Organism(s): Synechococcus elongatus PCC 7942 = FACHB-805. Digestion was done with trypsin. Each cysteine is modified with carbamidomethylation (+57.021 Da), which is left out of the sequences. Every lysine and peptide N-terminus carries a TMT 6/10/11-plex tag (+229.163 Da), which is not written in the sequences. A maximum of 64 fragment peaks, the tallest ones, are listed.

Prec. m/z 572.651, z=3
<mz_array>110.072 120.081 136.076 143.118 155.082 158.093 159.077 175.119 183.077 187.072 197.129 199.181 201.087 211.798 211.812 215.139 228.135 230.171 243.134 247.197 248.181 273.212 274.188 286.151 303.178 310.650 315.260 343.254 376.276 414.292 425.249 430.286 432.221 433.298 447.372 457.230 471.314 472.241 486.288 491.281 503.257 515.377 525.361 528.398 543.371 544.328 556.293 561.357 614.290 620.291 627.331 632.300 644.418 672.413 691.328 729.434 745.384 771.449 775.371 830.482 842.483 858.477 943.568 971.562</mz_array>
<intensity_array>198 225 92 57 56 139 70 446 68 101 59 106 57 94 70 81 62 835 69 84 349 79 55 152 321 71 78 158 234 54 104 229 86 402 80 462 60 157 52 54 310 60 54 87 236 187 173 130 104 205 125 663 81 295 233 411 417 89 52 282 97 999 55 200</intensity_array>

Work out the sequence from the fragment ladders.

Since the precursor at m/z 572.651 has charge 3+, its neutral mass is 1714.931 Da.

Reading from the C-terminal end, the y series starts at water plus a proton (19.018):
y1 175.119: +156.101 = R
y2 303.178: +128.059 = Q
y3 432.221: +129.043 = E
y4 503.257: +71.036 = A
y5 632.300: +129.043 = E
y6 745.384: +113.084 = L/I
What is left from the last y ion to MH+: 970.55 = an unread stretch

Take a proton (1.007) as the start and read the b series from the N-terminus:
b1 343.254: +342.247 = L/I with the terminal +229.16
b2 430.286: +87.032 = S
b3 543.371: +113.085 = L/I
b4 672.413: +129.042 = E
b5 729.434: +57.021 = G
b6 858.477: +129.043 = E
b7 971.562: +113.085 = L/I

The peptide comes out as LSLEGELIEAEQR, calculated mass 1714.930 Da. These steps cannot tell L from I.

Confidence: 0.99
Peak identities: 158.093 -> y1-NH3 | 159.077 -> internal EG-CO | 175.119 -> y1 | 183.077 -> internal EA-H2O | 187.072 -> internal EG | 201.087 -> internal EA | 215.139 -> internal LE-CO | 230.171 -> whole tag | 243.134 -> internal LE | 286.151 -> y2-NH3 | 303.178 -> y2 | 315.260 -> a1 | 343.254 -> b1 | 430.286 -> b2 | 432.221 -> y3 | 503.257 -> y4 | 515.377 -> a3 | 525.361 -> b3-H2O | 543.371 -> b3 | 614.290 -> y5-H2O | 632.300 -> y5 | 644.418 -> a4 | 672.413 -> b4 | 729.434 -> b5 | 745.384 -> y6 | 830.482 -> a6 | 858.477 -> b6 | 943.568 -> a7 | 971.562 -> b7